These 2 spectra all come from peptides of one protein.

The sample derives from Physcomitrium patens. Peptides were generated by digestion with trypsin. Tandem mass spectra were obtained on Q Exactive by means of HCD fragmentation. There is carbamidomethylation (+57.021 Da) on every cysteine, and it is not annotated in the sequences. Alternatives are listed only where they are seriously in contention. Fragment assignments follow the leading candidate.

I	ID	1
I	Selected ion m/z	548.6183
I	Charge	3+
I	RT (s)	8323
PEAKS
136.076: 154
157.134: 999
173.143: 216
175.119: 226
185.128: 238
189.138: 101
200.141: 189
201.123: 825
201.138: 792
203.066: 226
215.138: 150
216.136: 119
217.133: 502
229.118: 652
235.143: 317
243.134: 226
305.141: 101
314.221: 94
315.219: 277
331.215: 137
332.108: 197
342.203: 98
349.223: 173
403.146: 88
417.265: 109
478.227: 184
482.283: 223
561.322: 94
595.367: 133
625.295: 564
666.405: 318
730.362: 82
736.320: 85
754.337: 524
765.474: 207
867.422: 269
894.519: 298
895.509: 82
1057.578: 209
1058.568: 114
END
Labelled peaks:
  175.12 y1 +R
  482.28 y4 +GHI
  595.37 y5 +L
  666.41 y6 +A
  765.47 y7 +V
  894.52 y8 +E
  1057.58 y9 +Y
  730.36 y13++
  185.13 b2 +AI
  157.13 a2
  332.11 SDE internal
  403.15 SDEA internal
  136.08 immonium Y
Sequences that fit:
1. AISDEAYEVALGHIR (very high)

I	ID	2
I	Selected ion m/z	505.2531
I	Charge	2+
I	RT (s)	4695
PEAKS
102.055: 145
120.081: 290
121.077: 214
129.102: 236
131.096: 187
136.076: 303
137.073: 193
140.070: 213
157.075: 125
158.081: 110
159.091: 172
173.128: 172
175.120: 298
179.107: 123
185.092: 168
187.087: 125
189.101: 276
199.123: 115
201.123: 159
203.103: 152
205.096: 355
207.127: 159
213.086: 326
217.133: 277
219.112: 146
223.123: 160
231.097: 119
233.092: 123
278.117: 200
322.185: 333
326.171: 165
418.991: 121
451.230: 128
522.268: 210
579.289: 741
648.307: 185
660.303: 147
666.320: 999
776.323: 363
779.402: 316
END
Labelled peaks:
  175.12 y1 +R
  322.19 y2 +F
  451.23 y3 +E
  522.27 y4 +A
  579.29 y5 +G
  666.32 y6 +S
  779.40 y7 +L
  231.10 b2 +ET
  648.31 y6-H2O
  213.09 b2-H2O
  326.17 b3-H2O
  102.06 a1
  203.10 a2
  173.13 LS-CO internal
  201.12 LS internal
  120.08 immonium F
Sequences that fit:
1. ETLSGAEFR (very high)

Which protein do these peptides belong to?
AAA+ ATPase domain-containing protein (LOC112289611, A0A2K1JRS8).

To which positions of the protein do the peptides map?
AISDEAYEVALGHIR (634-648), ETLSGAEFR (665-673).

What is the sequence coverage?
Of the 698 residues in the protein, the peptides cover 24, or 3%.